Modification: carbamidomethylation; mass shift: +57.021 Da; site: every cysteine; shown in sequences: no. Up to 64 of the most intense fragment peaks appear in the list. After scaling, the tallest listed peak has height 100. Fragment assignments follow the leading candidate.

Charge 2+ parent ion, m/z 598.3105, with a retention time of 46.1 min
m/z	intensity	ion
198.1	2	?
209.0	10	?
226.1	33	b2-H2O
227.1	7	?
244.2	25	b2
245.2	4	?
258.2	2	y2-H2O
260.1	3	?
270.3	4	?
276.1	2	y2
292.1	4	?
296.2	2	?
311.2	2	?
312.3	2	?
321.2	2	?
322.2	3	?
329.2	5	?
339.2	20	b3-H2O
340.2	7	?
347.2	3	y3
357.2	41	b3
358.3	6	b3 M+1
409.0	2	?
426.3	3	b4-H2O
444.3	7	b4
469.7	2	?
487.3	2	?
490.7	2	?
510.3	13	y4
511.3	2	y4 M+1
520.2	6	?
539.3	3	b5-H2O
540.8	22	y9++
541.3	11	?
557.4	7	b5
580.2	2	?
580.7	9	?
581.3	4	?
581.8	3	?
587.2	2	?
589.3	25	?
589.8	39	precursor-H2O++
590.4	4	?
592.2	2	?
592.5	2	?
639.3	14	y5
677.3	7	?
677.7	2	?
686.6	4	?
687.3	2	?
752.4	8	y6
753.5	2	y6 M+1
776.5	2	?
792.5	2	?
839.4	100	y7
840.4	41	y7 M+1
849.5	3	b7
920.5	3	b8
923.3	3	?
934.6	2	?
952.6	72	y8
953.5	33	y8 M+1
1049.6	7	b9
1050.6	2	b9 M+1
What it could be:
  DKISLEYAEK, probability 99%
Mods: none
Theoretical neutral mass: 1194.6132 Da
Precursor error: -5.7 ppm
Intensity explained: 77%
Species: Prymnesium parvum
Precursor neutral mass: 1194.606 Da

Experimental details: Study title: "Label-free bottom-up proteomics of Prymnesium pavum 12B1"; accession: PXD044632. The sample was taken from Prymnesium parvum. Recorded for this sample: strain: 12B1; material: lyophilized cell pellet; extract: tryptic peptides (urea/SDS lysate). The proteins underwent trypsin digestion. Fragmentation: CID; instrument: Orbitrap Fusion. MS2 resolution: low (0.5 m/z tolerance).